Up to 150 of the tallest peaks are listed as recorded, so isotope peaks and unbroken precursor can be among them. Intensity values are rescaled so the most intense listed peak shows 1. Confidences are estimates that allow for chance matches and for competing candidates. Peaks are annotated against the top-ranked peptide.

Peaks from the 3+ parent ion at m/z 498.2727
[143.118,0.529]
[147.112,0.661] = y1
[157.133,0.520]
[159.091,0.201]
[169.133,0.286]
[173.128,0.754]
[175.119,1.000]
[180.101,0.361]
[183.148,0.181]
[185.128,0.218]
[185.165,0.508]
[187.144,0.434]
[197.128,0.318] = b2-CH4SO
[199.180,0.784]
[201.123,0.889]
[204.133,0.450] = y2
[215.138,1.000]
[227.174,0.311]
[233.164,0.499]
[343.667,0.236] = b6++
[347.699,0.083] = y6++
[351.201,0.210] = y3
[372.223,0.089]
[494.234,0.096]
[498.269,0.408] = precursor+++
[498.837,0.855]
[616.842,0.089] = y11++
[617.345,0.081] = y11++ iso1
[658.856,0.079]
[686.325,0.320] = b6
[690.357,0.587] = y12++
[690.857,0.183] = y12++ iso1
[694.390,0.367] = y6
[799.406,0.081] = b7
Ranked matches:
- IM(ox)GRPDIPVFFGK, 0.99
PTMs: oxidation on M2; Monoisotopic mass: 1491.7908 Da; Cleavages seen: 7 of 12; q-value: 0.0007; Order not shown by the fragments: G3-D6, P8-F10

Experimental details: The proteins were cleaved with trypsin. Mass spectrometer used: Q Exactive HF.